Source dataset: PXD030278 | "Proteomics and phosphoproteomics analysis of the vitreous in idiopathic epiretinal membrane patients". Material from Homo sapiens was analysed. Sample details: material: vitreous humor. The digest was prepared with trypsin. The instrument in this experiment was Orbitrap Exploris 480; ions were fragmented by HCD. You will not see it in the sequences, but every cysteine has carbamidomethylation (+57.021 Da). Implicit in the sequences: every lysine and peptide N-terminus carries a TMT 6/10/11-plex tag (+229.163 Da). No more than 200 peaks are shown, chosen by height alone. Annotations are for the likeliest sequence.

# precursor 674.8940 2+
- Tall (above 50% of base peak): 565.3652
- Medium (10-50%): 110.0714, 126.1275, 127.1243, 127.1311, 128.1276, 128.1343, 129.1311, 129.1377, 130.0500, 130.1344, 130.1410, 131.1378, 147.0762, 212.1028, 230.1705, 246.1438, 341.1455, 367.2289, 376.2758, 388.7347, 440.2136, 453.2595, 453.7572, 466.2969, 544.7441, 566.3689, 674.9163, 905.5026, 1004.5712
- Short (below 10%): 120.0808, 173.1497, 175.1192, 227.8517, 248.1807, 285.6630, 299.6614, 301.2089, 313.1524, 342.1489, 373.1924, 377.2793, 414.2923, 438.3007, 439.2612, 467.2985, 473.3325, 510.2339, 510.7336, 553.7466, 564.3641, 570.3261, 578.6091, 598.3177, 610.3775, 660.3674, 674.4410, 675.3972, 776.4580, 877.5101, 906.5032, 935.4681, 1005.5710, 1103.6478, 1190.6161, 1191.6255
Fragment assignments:
y1 +Q	147.0762
y2 +V	246.1438
b1 +H	367.2289
b2 +V	466.2969
b3 +V	565.3652
b5 +PN	776.4580
b5^2	388.7347
b6 +E	905.5026
b6^2	453.2595
b7 +V	1004.5712
b8 +V	1103.6478
a2	438.3007
a6	877.5101
int PN	212.1028
int PNE	341.1455
int VPNE	440.2136
immonium H	110.0714
tag ion	230.1705
tag reporter	126.1275
tag reporter	127.1243
tag reporter	127.1311
tag reporter	128.1276
tag reporter	128.1343
tag reporter	129.1311
tag reporter	129.1377
tag reporter	130.1344
tag reporter	130.1410
tag reporter	131.1378
int PNE M+1	342.1489
b6^2 M+1	453.7572
b2 M+1	467.2985
b3 M+1	566.3689
b6 M+1	906.5032
b7 M+1	1005.5710
Best hit: HVVPNEVVVQ
ID confidence: firm, 99%
Mods: only the fixed ones; Molecular formula: C58[13C]4H102N15[15N]O17; Theoretical neutral mass: 1347.7713 Da; Mass error: +1.6 ppm; Matched intensity: 80%; Specificity: one end was not made by the enzyme; Order not shown by the fragments: P4-N5